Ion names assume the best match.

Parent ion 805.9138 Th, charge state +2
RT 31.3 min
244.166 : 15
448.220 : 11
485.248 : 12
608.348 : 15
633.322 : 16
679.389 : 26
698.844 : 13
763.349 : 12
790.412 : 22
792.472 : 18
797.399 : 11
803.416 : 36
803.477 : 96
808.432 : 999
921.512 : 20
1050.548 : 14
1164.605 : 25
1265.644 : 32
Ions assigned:
y2 +PK 244.166
y5 +NIH 608.348
y6 +A 679.389
y7 +I 792.472
y8 +E 921.512
y9 +E 1050.548
y10 +N 1164.605
y11 +T 1265.644
y11^2+ 633.322
y12^2+ +M 698.844
precursor-NH3^2+ 797.399
Assignment: TLMTNEEIANIHPK
Certainty: 0.90
Other candidates: -
PTMs: none
Molecular formula: C69H115N19O23S
Theoretical neutral mass: 1609.8134 Da
Precursor error: -0.2 ppm
Cleavages seen: 9 of 13
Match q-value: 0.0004
Observed mass: 1609.813 Da
Specificity: one end was not made by the enzyme
Order not shown by the fragments: T1-L2, N10-H12, P13-K14

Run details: The sample derives from Arabidopsis thaliana. The study asks how the kinetochore protein KNL2 is degraded in Arabidopsis and tests the role of the APC/C ubiquitin ligase. Tagged KNL2 was affinity-purified from Arabidopsis suspension cells, and the co-purified proteins were identified by gel-based LC-MS/MS to find interaction partners, including ubiquitin-pathway proteins. Recorded for this sample: extract: IgG bead affinity purification, in-gel tryptic digest. The digestion used trypsin. The spectra were recorded on maXis.